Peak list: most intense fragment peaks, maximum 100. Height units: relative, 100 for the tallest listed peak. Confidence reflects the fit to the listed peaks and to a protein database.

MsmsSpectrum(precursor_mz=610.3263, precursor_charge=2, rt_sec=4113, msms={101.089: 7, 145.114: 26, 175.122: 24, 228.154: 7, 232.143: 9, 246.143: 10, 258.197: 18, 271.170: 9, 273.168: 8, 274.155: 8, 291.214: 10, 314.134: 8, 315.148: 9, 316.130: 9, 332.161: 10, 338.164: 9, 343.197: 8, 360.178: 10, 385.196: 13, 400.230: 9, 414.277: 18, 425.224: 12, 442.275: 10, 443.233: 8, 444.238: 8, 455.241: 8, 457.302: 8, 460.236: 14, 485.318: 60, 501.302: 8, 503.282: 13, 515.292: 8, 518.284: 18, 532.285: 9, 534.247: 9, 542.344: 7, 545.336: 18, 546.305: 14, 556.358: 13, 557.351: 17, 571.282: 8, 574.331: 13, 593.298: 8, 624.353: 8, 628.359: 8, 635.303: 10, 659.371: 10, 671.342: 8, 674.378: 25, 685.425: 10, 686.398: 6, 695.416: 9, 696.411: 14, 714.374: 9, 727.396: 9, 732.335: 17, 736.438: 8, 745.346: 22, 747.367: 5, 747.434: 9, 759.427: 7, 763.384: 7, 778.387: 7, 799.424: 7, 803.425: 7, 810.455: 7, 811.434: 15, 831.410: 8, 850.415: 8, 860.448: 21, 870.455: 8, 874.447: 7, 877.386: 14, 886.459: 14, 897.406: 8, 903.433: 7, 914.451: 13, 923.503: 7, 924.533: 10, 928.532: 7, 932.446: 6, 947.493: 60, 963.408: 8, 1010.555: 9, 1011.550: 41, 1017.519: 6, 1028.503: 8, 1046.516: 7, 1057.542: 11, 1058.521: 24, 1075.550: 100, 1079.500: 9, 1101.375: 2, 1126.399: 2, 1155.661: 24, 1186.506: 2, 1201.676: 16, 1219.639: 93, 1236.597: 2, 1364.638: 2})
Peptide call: [+144.1021]-QSWEGVTLR (almost certain)
Modifications: an iTRAQ 4-plex tag on the N-terminus
Chemical formula: C51[13C]3H86N15[15N]O16
Theoretical neutral mass: 1218.6479 Da
Mass error: -8.0 ppm
Share of listed intensity explained: 25%
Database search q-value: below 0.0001
From protein: Glucose-6-phosphate isomerase (pgi, A0A179BHJ2)
Taxon: Acidithiobacillus ferrooxidans
Precursor neutral mass: 1218.638 Da
Interpreted peaks:
175.122 → y1
271.170 → y2-NH3
273.168 → b1
518.284 → a3
545.336 → y5
674.378 → y6
732.335 → b5
831.410 → b6
860.448 → y7
914.451 → b7-H2O
932.446 → b7
947.493 → y8
1028.503 → b8-NH3
1219.639 → parent

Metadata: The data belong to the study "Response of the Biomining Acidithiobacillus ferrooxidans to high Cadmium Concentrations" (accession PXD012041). The sample was taken from Acidithiobacillus ferrooxidans ATCC 53993. Experimental condition: strain: ATCC 53993; material: cells; itraq mix: control (114), adapted to 100 mM CdSO4 (115), 60 min shock in 75 mM CdSO4 (116). Protein digestion was performed with trypsin. MS used: TripleTOF 5600.